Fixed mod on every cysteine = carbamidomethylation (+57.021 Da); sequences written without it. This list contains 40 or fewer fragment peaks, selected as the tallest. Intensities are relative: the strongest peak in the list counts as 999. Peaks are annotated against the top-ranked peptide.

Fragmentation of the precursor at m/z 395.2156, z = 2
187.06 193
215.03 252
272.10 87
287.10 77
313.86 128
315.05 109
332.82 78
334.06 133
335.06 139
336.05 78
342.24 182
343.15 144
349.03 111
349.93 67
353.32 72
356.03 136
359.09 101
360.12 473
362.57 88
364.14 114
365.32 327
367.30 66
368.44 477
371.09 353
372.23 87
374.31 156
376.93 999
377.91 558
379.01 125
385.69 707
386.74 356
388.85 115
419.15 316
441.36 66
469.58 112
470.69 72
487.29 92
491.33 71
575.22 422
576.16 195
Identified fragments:
mz,ion
575.22,y5
371.09,b4
419.15,y3
215.03,b2
576.16,y5 iso1
187.06,a2
372.23,b4 iso1
272.10,b3 or y2
Plausible peptides:
1. DVGVFPR (confidence 70%)
2. other (confidence 30%)
Neutral mass: 788.417 Da

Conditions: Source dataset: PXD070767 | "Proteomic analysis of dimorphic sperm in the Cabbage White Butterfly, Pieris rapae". Biological source: Pieris rapae rapae. Sperm from ejaculatory duct separated by panning in PBS with protease inhibitor, pelleted; tryptic peptides on 50 cm PepMap C18, 240 min gradient, Orbitrap Fusion Lumos DDA positive mode, CID MS2; label-free quantification in Proteome Discoverer 2.4. Conditions of this sample: health: wild-caught adult male. The digestion used trypsin. The instrument was Orbitrap Fusion Lumos, and the fragmentation method was CID. Low-resolution MS/MS; allow 0.5 m/z on fragment masses.